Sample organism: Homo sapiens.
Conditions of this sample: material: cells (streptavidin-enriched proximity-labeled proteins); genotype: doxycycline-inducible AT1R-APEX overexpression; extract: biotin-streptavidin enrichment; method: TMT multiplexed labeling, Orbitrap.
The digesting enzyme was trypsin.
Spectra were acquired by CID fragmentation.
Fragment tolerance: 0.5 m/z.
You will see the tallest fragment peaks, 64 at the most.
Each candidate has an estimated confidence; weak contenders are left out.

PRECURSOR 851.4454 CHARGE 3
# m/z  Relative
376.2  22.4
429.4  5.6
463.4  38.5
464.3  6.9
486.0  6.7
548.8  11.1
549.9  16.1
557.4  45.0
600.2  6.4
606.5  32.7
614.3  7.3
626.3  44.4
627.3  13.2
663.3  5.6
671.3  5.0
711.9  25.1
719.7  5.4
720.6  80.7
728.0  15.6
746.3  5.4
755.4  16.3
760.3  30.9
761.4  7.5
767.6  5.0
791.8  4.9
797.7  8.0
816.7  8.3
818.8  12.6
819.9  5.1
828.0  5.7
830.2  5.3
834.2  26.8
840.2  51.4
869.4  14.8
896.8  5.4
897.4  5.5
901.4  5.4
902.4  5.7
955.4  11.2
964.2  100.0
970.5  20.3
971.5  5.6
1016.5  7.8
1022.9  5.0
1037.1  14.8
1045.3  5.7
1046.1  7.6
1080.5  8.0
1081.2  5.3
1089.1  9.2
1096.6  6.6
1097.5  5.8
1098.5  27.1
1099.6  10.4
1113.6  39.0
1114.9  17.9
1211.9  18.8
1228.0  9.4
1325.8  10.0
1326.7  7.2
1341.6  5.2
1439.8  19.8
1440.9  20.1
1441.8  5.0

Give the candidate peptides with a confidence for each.
[TMT6plex]-LEQC[Carbamidomethyl]PLQLNNPFNEYSK[TMT6plex] (prob. 99%)

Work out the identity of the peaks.
964.2 -> b14++, 720.6 -> b10++, 557.4 -> y7++, 626.3 -> y3+, 1113.6 -> y7+, 463.4 -> y2+, 606.5 -> b8++, 760.3 -> b4+, 1098.5 -> b7+, 376.2 -> y1+, 970.5 -> b6+, 1440.9 -> b10+ iso1, 1439.8 -> b10+, 755.4 -> y4+, 549.9 -> b7++, 728.0 -> y10++, 869.4 -> y5+, 627.3 -> y3+ iso1, 955.4 -> b14-H2O++ or b14-NH3++, 1099.6 -> b7+ iso1, 1325.8 -> b9+, 1089.1 -> b16++, 1016.5 -> y6+, 761.4 -> b4+ iso1, 614.3 -> y8++, 1326.7 -> b9+ iso1, 464.3 -> y2+ iso1, 600.2 -> b3+, 971.5 -> b6+ iso1, 1341.6 -> y9+, 671.3 -> y9++, 791.8 -> y11++

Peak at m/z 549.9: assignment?
The m/z 549.9 peak is b7++, meaning the first 7 residues (LEQCPLQ), charge 2+.